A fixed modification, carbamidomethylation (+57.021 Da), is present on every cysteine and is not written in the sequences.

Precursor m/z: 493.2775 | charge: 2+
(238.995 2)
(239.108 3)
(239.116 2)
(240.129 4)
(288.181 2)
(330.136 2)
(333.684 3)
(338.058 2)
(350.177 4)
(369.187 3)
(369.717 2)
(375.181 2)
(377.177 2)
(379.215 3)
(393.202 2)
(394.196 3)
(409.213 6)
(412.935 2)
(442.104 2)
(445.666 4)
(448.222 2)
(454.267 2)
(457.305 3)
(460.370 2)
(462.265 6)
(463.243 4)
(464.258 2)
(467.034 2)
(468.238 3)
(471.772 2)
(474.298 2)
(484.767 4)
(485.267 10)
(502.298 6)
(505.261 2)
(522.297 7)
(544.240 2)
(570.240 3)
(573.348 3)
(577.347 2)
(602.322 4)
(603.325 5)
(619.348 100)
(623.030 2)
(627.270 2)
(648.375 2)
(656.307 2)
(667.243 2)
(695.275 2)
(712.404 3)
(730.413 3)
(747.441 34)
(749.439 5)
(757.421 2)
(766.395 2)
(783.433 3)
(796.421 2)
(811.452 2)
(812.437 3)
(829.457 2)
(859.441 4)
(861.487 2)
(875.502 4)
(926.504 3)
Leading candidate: no peptide assigned

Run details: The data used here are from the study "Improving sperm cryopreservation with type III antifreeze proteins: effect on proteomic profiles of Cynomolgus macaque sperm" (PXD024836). Recorded for this sample: organism: Macaca fascicularis; material: sperm. The digestion used trypsin. The mass spectrometer was timsTOF Pro.